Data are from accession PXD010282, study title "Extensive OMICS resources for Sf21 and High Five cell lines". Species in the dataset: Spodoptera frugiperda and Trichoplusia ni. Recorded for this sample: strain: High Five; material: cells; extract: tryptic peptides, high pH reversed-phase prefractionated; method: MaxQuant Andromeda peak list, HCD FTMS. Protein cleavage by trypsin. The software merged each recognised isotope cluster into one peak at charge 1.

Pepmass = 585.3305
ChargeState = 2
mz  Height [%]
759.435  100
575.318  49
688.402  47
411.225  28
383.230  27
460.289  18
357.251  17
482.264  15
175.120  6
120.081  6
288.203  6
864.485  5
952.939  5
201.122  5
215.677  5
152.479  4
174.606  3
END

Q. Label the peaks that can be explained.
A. y1 +R 175.120; y2 +L 288.203; y4 +TA 460.289; y5 +D 575.318; y6 +I 688.402; y7 +A 759.435; b4 411.225; b5 +A 482.264; a4 383.230

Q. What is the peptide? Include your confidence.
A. [Gln->pyro-Glu]-QSLVAIDTALR (prob. 99%)